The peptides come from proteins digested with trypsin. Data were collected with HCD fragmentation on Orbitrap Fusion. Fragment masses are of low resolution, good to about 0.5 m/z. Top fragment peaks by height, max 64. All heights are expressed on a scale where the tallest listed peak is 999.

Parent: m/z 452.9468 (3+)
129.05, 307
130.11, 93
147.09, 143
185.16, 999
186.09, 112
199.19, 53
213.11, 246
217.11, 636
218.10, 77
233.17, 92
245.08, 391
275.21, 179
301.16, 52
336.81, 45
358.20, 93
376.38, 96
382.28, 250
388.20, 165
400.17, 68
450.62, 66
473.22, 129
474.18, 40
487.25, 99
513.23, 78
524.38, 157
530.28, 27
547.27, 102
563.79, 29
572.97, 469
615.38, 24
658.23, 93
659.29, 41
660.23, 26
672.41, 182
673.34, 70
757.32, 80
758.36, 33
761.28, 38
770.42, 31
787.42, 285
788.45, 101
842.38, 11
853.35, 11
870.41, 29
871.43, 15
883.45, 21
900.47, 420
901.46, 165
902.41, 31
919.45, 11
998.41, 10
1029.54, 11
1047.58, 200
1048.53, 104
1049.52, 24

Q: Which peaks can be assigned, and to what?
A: 185.16 (a2); 572.97 (y10 2+); 900.47 (y8); 129.05 (y1-H2O); 787.42 (y7); 382.28 (y10 3+); 213.11 (b2); 1047.58 (y9); 672.41 (y6); 275.21 (y2); 388.20 (y3); 901.46 (y8 iso1); 524.38 (y9 2+); 147.09 (y1); 1048.53 (y9 iso1); 788.45 (y7 iso1); 487.25 (y4); 673.34 (y6 iso1); 450.62 (y8 2+); 336.81 (y6 2+); 770.42 (y7-NH3); 870.41 (b8); 563.79 (y10-H2O 2+); 615.38 (y5); 883.45 (y8-NH3); 871.43 (b8 iso1)

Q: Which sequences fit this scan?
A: LVPFLDGQVIKK (near certain)

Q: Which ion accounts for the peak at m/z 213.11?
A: At m/z 213.11: b2, corresponding to the first 2 residues (LV), charge 1+.

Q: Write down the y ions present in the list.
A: y1, y2, y3, y4, y5, y6, y7, y8, y9 and y10.

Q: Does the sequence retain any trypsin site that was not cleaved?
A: 1, after K11.